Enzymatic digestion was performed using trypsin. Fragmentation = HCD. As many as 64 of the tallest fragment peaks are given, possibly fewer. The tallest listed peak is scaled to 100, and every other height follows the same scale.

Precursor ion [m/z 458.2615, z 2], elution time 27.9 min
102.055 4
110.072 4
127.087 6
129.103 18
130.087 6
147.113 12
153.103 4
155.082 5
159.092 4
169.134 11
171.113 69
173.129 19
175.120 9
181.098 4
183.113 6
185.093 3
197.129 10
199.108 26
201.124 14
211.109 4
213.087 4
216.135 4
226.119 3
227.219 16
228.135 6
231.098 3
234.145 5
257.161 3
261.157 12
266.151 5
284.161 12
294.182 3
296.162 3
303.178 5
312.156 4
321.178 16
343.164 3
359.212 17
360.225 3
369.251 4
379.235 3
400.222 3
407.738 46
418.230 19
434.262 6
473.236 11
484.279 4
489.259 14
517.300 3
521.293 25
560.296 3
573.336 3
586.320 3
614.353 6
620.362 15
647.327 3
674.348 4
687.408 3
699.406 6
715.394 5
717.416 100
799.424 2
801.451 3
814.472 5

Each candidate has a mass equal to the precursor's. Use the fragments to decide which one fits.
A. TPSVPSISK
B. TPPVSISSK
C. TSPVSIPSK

Option B.

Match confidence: 0.99
Explained peaks:
y1: 147.11
y2: 234.15
y3: 321.18
y4: 434.26
y5: 521.29
y6: 620.36
y7: 717.42
y7^2: 359.21
y8: 814.47
y8^2: 407.74
b2: 199.11
b3: 296.16
y1-H2O: 129.10
y1-NH3: 130.09
y2-H2O: 216.14
y7-H2O: 699.41
b2-H2O: 181.10
a2: 171.11
int PV-CO: 169.13
int SI-CO: 173.13
int SI-H2O: 183.11
int PV: 197.13
int SI: 201.12
int PVS-H2O: 266.15
int PVS: 284.16
int PPV: 294.18
int PVSIS: 484.28